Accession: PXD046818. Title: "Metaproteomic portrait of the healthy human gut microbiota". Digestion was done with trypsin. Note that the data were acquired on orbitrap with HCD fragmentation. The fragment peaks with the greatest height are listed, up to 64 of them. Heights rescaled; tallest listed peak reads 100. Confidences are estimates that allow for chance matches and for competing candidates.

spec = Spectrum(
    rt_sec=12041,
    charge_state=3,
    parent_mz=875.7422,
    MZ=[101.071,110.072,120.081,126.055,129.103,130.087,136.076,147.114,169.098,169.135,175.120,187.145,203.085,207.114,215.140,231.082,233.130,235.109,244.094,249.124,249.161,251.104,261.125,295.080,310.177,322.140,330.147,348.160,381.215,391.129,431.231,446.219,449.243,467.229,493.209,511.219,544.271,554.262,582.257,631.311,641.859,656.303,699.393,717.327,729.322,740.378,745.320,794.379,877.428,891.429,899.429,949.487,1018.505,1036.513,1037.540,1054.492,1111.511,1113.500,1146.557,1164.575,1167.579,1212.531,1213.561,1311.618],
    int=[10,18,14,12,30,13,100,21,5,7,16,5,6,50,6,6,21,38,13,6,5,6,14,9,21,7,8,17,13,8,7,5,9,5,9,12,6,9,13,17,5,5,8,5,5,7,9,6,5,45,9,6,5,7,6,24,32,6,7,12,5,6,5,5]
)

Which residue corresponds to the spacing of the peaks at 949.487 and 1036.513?
They sit 87.026 apart, and that matches serine (S) (residue mass 87.032).

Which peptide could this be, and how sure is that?
AYLTIHSYSQM(ox)M(ox)IYPYSYAYK (confident)

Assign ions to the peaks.
imm. Q 101.071, imm. H 110.072, y1-H2O+ 129.103, y1-NH3+ 130.087, imm. Y 136.076, y1+ 147.114, int. LT-CO 187.145, a2+ 207.114, int. LT 215.140, int. YP-CO 233.130, b2+ 235.109, int. SY 251.104, int. YP 261.125, int. M(ox)M(ox) 295.080, y2+ 310.177, int. SYA 322.140, int. PYS-H2O 330.147, int. PYS 348.160, y3+ 381.215, b4-H2O+ 431.231, y7++ 446.219, b4+ 449.243, int. YPYS 511.219, int. PYSYA 582.257, y5+ 631.311, b11++ 656.303, b6+ 699.393, int. PYSYAY 745.320, y6+ 794.379, y7+ 891.429, b8+ 949.487, b9-H2O+ 1018.505, b9+ 1036.513, y8+ 1054.492, b10-H2O+ 1146.557, b10+ 1164.575, y9+ 1167.579, b11+ 1311.618

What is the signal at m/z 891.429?
At m/z 891.429: y7+, corresponding to the last 7 residues (PYSYAYK), charge 1+.

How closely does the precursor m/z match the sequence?
Using the theoretical m/z of 875.7395, one obtains an error of +3.1 ppm.

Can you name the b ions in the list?
b2, b4, b6, b8, b9, b10 and b11.

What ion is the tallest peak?
You are looking at imm. Y at m/z 136.076, which corresponds to the immonium ion of tyrosine.